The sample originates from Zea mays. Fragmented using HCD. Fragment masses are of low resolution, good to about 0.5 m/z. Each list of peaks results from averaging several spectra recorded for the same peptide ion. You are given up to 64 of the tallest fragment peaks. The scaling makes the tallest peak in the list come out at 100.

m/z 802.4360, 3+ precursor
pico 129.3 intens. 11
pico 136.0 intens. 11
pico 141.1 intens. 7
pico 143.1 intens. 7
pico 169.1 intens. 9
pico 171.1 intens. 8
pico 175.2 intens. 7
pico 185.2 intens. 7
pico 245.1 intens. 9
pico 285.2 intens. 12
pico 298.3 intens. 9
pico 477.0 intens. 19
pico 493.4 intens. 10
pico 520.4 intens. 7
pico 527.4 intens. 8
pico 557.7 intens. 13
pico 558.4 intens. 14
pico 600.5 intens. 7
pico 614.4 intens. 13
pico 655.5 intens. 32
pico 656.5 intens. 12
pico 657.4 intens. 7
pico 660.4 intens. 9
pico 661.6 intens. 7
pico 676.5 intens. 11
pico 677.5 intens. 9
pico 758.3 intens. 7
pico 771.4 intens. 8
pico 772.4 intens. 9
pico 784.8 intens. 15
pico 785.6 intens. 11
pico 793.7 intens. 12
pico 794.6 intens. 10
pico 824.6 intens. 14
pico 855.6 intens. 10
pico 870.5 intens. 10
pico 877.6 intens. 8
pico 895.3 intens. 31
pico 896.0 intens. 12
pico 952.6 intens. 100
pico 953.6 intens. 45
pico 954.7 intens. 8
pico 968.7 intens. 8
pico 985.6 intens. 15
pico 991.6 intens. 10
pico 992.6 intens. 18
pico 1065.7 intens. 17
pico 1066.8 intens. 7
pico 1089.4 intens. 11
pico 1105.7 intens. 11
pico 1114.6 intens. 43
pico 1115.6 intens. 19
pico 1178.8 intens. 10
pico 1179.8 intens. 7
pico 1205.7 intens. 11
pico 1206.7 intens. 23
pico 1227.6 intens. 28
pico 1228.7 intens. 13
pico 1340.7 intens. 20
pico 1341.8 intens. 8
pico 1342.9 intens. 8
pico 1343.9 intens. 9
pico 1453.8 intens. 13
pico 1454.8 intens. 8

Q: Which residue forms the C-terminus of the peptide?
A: Lysine, K.

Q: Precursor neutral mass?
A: The value is 2404.286 Da, the product of (m/z − 1.00728) and 3.

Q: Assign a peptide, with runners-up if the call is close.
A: RAGEGWGGVDEILLPAEPAALRK (prob. 0.99)

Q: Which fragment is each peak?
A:
143.1  b3(2+)
285.2  b3
477.0  y9(2+)
493.4  b10(2+)
557.7  b11(2+)
558.4  y5
614.4  b12(2+)
655.5  y6
656.5  y6 M+1
657.4  b6
771.4  b8
855.6  y8
870.5  b9
952.6  y9
953.6  y9 M+1
985.6  b10
1065.7  y10
1066.8  y10 M+1
1114.6  b11
1115.6  b11 M+1
1178.8  y11
1179.8  y11 M+1
1227.6  b12
1228.7  b12 M+1
1340.7  b13
1341.8  b13 M+1
1453.8  b14
1454.8  b14 M+1

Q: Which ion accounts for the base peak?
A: m/z 952.6 is y9: the last 9 residues (PAEPAALRK), charge 1+.